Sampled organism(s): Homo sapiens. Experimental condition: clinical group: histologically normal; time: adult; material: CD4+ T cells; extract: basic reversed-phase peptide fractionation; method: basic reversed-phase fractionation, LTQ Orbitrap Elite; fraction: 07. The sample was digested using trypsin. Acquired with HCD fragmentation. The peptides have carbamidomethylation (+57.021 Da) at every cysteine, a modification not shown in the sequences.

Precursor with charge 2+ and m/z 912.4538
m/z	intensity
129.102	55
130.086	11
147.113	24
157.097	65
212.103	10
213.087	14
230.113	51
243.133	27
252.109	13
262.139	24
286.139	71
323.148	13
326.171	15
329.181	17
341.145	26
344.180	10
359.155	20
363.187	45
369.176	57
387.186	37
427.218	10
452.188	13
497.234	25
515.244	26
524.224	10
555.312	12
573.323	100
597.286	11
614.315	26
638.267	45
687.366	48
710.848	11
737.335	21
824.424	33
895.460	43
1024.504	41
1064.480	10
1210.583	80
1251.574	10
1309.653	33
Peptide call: (carb)-LETQVWEAHNPLTDK - 99%
Modified residues: carbamylation on the N-terminus
Calculated mass: 1822.8850 Da
Mass error: +4.4 ppm
Intensity explained: 88%
Organism: Homo sapiens
Neutral mass: 1822.893 Da
Stretches of unproven order: P11-L12
Explained peaks: 573.32 [y5], 1210.58 [y10], 286.14 [b2], 157.10 [b1], 369.18 [b3-H2O], 129.10 [a1], 230.11 [internal TQ], 687.37 [y6], 363.19 [y3], 895.46 [y8], 1024.50 [y9], 387.19 [b3], 1309.65 [y11], 824.42 [y7], 614.32 [b5], 515.24 [b4], 341.15 [internal ETQ-H2O], 497.23 [b4-H2O], 262.14 [y2], 147.11 [y1], 359.16 [internal ETQ], 329.18 [internal TQV], 452.19 [internal EAHN], 323.15 [internal AHN], 252.11 [internal HN], 555.31 [y5-H2O], 710.85 [y12-NH3++], 597.29 [b5-NH3], 130.09 [y1-NH3], 212.10 [internal NP], 524.22 [internal WEAH], 427.22 [internal PLTD], 1251.57 [b10]